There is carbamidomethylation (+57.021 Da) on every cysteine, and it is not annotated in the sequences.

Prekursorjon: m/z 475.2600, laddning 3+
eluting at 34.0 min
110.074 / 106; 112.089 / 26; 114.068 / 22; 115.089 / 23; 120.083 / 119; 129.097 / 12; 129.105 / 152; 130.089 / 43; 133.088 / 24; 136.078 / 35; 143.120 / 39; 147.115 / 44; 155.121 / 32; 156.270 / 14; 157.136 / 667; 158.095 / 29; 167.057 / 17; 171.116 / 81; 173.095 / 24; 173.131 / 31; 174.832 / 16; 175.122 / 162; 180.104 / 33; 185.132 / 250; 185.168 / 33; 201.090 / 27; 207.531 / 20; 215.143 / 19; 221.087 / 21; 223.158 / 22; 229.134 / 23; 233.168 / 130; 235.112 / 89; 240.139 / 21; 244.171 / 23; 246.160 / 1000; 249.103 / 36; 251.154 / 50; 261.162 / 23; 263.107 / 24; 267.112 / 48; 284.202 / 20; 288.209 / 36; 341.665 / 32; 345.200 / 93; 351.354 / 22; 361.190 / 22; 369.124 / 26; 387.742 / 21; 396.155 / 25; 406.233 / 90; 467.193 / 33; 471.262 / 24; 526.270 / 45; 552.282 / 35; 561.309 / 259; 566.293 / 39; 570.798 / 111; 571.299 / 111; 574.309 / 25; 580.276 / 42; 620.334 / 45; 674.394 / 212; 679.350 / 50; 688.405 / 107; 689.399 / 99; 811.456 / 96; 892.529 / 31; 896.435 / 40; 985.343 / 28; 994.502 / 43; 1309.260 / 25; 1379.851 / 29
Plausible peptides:
1. ALVAEEHLTVDAR (firm, 99%)
PTMs: none
Chemical formula: C61H102N18O21
Theoretical neutral mass: 1422.7467 Da
Matched intensity: 66%
Source protein: ADP-sugar pyrophosphatase (NUDT5, Q9UKK9)
Peak annotations:
m/z 175.122: y1+
m/z 246.160: y2+
m/z 361.190: y3+
m/z 561.309: y5+
m/z 674.394: y6+
m/z 811.456: y7+
m/z 406.233: y7++
m/z 570.798: y10++
m/z 620.334: y11++
m/z 185.132: b2+
m/z 284.202: b3+
m/z 158.095: y1-NH3+
m/z 229.134: y2-NH3+
m/z 526.270: y9-H2O++
m/z 157.136: a2+
m/z 143.120: internal VA-CO
m/z 171.116: internal VA
m/z 173.095: internal AE-CO
m/z 201.090: internal AE
m/z 215.143: internal LT
m/z 223.158: internal HL-CO
m/z 249.103: internal EH-H2O
m/z 251.154: internal HL
m/z 267.112: internal EH
m/z 396.155: internal EEH
m/z 110.074: immonium H
m/z 112.089: immonium R-NH3
m/z 571.299: y10++ isotope

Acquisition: Biological source: Homo sapiens. Fragmentation used: HCD.